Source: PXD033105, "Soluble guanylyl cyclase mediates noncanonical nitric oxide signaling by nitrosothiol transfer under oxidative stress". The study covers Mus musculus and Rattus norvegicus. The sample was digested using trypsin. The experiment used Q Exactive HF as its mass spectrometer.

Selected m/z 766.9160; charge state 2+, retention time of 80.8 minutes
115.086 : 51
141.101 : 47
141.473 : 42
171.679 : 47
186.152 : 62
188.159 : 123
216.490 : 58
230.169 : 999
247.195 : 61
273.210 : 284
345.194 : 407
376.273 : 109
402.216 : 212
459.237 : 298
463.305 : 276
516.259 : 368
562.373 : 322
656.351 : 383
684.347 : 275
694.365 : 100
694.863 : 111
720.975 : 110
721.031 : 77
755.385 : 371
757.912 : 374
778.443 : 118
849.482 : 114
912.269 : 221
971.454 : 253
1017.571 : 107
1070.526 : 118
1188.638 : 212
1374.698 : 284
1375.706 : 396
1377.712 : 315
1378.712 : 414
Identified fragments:
| m/z | ion |
|---|---|
| 376.27 | y1 |
| 463.31 | y2 |
| 562.37 | y3 |
| 778.44 | y5 |
| 849.48 | y6 |
| 1017.57 | y8 |
| 1188.64 | y11 |
| 345.19 | b1 |
| 402.22 | b2 |
| 459.24 | b3 |
| 516.26 | b4 |
| 684.35 | b6 |
| 755.39 | b7 |
| 971.45 | b9 |
| 1070.53 | b10 |
| 656.35 | a6 |
| 757.91 | precursor-H2O²⁺ |
| 230.17 | intact tag |
Suggested sequence: (+229.16)-DGGGPAASEVSK(+229.16)
Confidence: secure
PTMs: a TMT 6/10/11-plex tag on the N-terminus and a TMT 6/10/11-plex tag on K12; Monoisotopic mass: 1531.8248 Da; Mass error: -4.8 ppm; Bonds covered: 9 of 11; Source protein: La-related protein 7 (Larp7, Q5XI01); Location: 315-326; Organism: Rattus norvegicus; Measured neutral mass: 1531.817 Da